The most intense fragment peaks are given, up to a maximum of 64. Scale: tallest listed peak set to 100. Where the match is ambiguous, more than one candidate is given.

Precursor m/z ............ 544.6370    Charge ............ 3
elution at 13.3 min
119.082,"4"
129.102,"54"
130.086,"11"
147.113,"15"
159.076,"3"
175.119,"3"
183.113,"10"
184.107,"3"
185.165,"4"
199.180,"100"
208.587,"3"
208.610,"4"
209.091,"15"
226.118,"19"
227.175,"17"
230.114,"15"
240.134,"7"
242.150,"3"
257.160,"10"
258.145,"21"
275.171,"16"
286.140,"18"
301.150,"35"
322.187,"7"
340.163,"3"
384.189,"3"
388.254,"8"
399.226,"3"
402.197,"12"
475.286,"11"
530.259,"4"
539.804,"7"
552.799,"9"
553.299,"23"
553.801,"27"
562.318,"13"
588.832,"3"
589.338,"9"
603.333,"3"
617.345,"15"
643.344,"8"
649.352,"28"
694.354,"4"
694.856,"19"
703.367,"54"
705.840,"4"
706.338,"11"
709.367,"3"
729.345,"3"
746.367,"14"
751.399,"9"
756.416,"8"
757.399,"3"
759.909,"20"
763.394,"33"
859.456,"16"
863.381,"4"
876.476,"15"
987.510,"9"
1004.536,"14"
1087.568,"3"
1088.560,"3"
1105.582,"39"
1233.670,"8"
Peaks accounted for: 147.113 (y1 +K), 275.171 (y2 +Q), 388.254 (y3 +L), 475.286 (y4 +S), 562.318 (y5 +S), 649.352 (y6 +S), 763.394 (y7 +N), 876.476 (y8 +L), 1004.536 (y9 +Q), 1105.582 (y10 +T), 553.299 (y10++), 1233.670 (y11 +K), 617.345 (y11++), 703.367 (y12++ +D(cam)), 759.909 (y13++ +I), 227.175 (b2 +II), 399.226 (b3 +D(cam)), 129.102 (y1-H2O), 130.086 (y1-NH3), 257.160 (y2-H2O), 258.145 (y2-NH3), 746.367 (y7-NH3), 859.456 (y8-NH3), 987.510 (y9-NH3), 1087.568 (y10-H2O), 1088.560 (y10-NH3), 694.856 (y12-NH3++), 751.399 (y13-NH3++), 199.180 (a2), 230.114 (internal TQ), 242.150 (internal QL), 286.140 (internal ID(cam)), 301.150 (internal D(cam)K), 384.189 (internal D(cam)KT-H2O), 402.197 (internal D(cam)KT), 530.259 (internal D(cam)KTQ), 553.801 (y10++ 13C)
Assignment: IID(cam)KTQLNSSSLQK
Match probability: 90%
Other candidates: nothing close
Chemical formula: C69H122N20O25
Theoretical neutral mass: 1630.8890 Da
Explained intensity: 81%
Bond coverage: 13 of 13
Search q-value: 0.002
From protein: Serine/threonine-protein kinase MARK2 (MARK2, Q7KZI7)
Residues: 83-96
Organism: Homo sapiens
Precursor neutral mass: 1630.889 Da
Residues the ladder does not order: none

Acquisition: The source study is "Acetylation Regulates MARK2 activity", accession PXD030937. This sample is of Homo sapiens origin. The study tests whether the acetyltransferase CBP acetylates the tau kinase MARK2 and how this changes MARK2 phosphorylation. Catalytically inactive MARK2 (K82R) was expressed in 293A cells alone or together with wild-type CBP, immunopurified, gel-excised and mapped for acetylation and phosphorylation sites by LC-MS/MS. Sample conditions: strain: 293A; material: immunopurified MARK2 gel band from transfected cells; genotype: MARK2-K82R (kinase inactive) overexpression. Protease: trypsin. The mass spectrometer used was Q Exactive HF, with HCD as the fragmentation method.